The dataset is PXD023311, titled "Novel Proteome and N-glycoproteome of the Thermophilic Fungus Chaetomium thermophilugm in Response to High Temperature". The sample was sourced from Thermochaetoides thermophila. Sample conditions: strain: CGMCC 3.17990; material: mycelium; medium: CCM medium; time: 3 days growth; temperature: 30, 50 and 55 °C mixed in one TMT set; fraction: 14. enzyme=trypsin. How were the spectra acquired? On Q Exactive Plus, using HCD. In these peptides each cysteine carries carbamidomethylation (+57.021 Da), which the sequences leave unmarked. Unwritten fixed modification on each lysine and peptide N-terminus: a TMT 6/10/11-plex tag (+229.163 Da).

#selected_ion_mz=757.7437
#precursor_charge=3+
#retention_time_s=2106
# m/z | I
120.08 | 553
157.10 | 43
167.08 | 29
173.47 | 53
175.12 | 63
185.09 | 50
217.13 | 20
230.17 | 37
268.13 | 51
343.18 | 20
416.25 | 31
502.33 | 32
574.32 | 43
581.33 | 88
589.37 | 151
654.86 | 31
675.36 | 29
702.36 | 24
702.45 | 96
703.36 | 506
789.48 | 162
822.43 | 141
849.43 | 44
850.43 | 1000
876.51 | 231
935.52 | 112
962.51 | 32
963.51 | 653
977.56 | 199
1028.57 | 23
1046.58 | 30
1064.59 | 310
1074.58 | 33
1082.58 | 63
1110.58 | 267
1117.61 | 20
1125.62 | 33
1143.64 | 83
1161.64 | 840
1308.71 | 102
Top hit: WGTEFIFPSTSSISTLIR
ID confidence: very high
Molecular formula: C103[13C]4H164N23[15N]O30; Calculated mass: 2270.2150 Da; Share of listed intensity explained: 94%; From protein: cellulase (CTHT_0055880, G0SC45); Protein positions: 113-130; Measured neutral mass: 2270.209 Da; Stretches of unproven order: G2-T3, T15-I17
Fragment assignments: 120.08: imm(F) | 157.10: int(PS-CO) | 167.08: int(PS-H2O) | 175.12: y1 | 185.09: int(PS) | 230.17: intact tag | 416.25: b1 | 502.33: y4 | 574.32: b3 | 581.33: y11++ | 589.37: y5 | 654.86: y12++ | 675.36: a4 | 702.45: y6 | 703.36: b4 | 789.48: y7 | 822.43: a5 | 850.43: b5 | 876.51: y8 | 935.52: a6 | 963.51: b6 | 977.56: y9 | 1046.58: y10-H2O | 1064.59: y10 | 1082.58: a7 | 1110.58: b7 | 1143.64: y11-H2O | 1161.64: y11 | 1308.71: y12